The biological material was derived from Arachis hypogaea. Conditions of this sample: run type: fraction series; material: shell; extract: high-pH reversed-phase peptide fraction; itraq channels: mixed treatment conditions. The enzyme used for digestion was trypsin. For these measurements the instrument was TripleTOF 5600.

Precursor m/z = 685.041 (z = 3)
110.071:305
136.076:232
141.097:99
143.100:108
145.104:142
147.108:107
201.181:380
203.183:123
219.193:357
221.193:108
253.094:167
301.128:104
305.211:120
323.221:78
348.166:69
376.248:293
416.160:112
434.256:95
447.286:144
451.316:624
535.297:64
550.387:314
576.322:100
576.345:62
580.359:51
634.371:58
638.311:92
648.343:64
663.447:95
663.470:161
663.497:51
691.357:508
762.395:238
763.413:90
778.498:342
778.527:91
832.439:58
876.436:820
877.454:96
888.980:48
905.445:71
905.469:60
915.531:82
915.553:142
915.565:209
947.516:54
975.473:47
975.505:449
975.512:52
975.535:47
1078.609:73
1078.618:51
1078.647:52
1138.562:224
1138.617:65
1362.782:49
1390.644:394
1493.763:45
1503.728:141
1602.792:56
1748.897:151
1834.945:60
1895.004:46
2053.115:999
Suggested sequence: (itraq8)-AAEDANVYHDLVK(itraq8) [secure, 99%]
Mods: an iTRAQ 8-plex tag on the N-terminus and an iTRAQ 8-plex tag on K13 | Molecular formula: C77[13C]14H145N23[15N]2O28 | Calculated mass: 2052.1101 Da | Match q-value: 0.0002 | Observed mass: 2052.101 Da | Residues whose order the peaks leave open: none
Assignments: {"451.316": "y1", "550.387": "y2", "663.470": "y3", "778.498": "y4", "915.553": "y5", "1078.618": "y6", "1362.782": "y9", "376.248": "b1", "447.286": "b2", "576.322": "b3", "691.357": "b4", "762.395": "b5", "876.436": "b6", "975.505": "b7", "1138.562": "b8", "638.311": "b9++", "1390.644": "b10", "1503.728": "b11", "1602.792": "b12", "2053.115": "precursor", "253.094": "HD internal", "301.128": "YH internal", "110.071": "immonium H", "136.076": "immonium Y", "305.211": "intact tag"}